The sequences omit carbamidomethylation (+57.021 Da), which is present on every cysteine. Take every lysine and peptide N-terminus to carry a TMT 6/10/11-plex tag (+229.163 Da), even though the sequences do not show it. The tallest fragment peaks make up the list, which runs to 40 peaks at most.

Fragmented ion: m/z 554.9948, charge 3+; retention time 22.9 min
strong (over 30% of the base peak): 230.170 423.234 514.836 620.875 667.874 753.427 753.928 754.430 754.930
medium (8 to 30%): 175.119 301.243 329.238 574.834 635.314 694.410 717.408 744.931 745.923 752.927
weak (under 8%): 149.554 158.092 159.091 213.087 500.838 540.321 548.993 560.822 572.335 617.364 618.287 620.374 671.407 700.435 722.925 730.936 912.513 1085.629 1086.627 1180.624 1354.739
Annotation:
175.119: y1 +R
423.234: y3 +FT
635.314: y5 +PD
574.834: y8++ +GVK
667.874: y9++ +W
329.238: b1 +V
572.335: b3 +WG
671.407: b4 +V
514.836: b5++ +K
620.875: b7++ +PD
694.410: b8++ +F
744.931: b9++ +T
158.092: y1-NH3
618.287: y5-NH3
301.243: a1
548.993: prec-H2O+++
213.087: int PD
700.435: int WGVK
717.408: int KPDF
159.091: imm(W)
230.170: cleaved tag
ID: VWGVKPDFTR
Confidence: secure, 99%
Modified residues: only the fixed ones | Elemental formula: C73[13C]8H125N17[15N]2O18 | Calculated monoisotopic mass: 1661.9659 Da | Matched intensity: 53% | Cleavages seen: 8 of 9 | Measured neutral mass: 1661.963 Da

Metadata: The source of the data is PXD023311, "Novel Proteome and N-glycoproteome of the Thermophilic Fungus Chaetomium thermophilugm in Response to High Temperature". Material from Thermochaetoides thermophila was analysed. Sample details: strain: CGMCC 3.17990; material: mycelium; medium: CCM medium; time: 3 days growth; temperature: 30, 50 and 55 °C mixed in one TMT set; fraction: 13. Enzyme: trypsin. Setup: Q Exactive Plus, HCD.